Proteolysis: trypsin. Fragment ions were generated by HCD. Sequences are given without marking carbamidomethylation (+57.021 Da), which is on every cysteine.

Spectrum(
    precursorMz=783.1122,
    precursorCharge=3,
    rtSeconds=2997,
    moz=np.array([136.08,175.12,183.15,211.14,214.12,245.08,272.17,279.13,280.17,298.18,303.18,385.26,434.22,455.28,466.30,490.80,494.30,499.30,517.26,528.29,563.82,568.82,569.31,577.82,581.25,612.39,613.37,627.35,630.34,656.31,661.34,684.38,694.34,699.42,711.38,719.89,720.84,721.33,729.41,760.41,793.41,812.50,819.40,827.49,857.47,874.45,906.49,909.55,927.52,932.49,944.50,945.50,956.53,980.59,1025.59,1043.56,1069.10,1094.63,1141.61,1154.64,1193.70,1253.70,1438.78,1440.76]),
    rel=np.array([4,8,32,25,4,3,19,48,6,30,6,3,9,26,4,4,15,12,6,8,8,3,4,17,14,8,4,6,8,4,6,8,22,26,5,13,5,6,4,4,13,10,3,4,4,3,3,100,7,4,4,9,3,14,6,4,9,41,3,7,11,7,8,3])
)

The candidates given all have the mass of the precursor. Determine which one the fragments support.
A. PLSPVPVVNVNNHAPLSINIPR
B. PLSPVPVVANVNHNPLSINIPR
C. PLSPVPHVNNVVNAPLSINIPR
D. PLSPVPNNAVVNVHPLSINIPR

C fits best.

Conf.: high, 99%
Explained peaks: y1 at 175.12; a2 at 183.15; b2 at 211.14; int VN at 214.12; y2 at 272.17; b3-H2O at 280.17; b3 at 298.18; y3 at 385.26; y8²⁺ at 455.28; a5 at 466.30; y9²⁺ at 490.80; b5 at 494.30; y4 at 499.30; b10²⁺ at 528.29; b11-H2O²⁺ at 568.82; b11-H2O²⁺ isotope at 569.31; b11²⁺ at 577.82; y5 at 612.39; b12²⁺ at 627.35; int PHVNNV at 661.34; b13²⁺ at 684.38; y6 at 699.42; b14-NH3²⁺ at 711.38; b14²⁺ at 719.89; y7 at 812.50; b8 at 827.49; y8 at 909.55; y17²⁺ at 927.52; y9 at 980.59; y19²⁺ at 1025.59; y20²⁺ at 1069.10; y10 at 1094.63; b11 at 1154.64; y11 at 1193.70; b12 at 1253.70; b14 at 1438.78